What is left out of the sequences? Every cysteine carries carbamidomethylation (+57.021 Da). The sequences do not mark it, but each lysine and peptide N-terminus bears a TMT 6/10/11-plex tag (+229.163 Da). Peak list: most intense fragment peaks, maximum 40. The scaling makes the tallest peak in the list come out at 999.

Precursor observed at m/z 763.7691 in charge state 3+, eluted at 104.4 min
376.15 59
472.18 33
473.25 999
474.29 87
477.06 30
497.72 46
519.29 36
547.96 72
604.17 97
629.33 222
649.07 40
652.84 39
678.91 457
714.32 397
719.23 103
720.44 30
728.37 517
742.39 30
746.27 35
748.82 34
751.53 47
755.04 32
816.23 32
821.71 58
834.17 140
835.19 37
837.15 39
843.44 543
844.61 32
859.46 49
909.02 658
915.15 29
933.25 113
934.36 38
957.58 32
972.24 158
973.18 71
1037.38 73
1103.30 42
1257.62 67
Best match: AQATIPLLGYVVDDMPK, probability 99%
Modifications: only the fixed ones | Elemental formula: C99[13C]8H175N21[15N]2O29S | Calculated mass: 2288.2856 Da | Error: -0.1 ppm | Share of listed intensity explained: 83% | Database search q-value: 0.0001 | Species: Mus musculus
Annotation: y1 = 376.15, a3 = 472.18, y2 = 473.25, y2 M+1 = 474.29, b8^2 = 519.29, y3 = 604.17, b10^2 = 629.33, b11^2 = 678.91, b5 = 714.32, y4 = 719.23, b12^2 = 728.37, y5-H2O = 816.23, y5 or b14-H2O^2 = 834.17, b14^2 = 843.44, b15^2 = 909.02, y6 = 933.25, y6 M+1 = 934.36, b16^2 = 957.58, b8 = 1037.38, b10 = 1257.62

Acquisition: Derived from Mus musculus. Digestion protease: trypsin. Precursors were fragmented using CID. MS2 resolution: low (0.5 m/z tolerance).